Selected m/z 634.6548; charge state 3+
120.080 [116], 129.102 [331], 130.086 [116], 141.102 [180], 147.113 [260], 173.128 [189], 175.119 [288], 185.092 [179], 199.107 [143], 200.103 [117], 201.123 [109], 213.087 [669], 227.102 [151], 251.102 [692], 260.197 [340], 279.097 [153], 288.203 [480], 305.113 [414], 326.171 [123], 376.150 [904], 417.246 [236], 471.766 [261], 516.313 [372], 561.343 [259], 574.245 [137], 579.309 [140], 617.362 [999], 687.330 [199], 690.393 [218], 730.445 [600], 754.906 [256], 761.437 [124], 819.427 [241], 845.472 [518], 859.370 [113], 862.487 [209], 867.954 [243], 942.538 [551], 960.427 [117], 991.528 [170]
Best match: KDENSIN(deam)GTPDITVEIR - 95%
Precursor error: +2.5 ppm; Bonds covered: 11 of 16; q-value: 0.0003; Protein match: Glycogen debranching enzyme (AGL, P35573); Species: Homo sapiens; Neutral mass: 1900.943 Da; Order taken from the database: K1-S5, N7-G8
Fragment annotation:
173.13: int SI-CO
175.12: y1+
185.09: int PD-CO
199.11: int TP
201.12: int SI
213.09: int PD
227.10: b2-NH3+
288.20: y2+
326.17: int PDI
417.25: y3+
471.77: y8++
516.31: y4+
574.25: b5+
617.36: y5+
687.33: b6+
730.45: y6+
845.47: y7+
859.37: b8+
960.43: b9+

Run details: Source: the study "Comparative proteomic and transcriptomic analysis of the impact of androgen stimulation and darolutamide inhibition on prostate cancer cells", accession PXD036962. Sample from Homo sapiens. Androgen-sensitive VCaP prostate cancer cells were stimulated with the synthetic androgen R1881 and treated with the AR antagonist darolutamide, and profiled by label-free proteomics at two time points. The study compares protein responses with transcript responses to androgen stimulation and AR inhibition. Sample details: strain: VCaP; material: prostate cancer cell line. Proteins were cut into peptides with trypsin. The spectra come from Q Exactive Plus, and fragmentation was by HCD.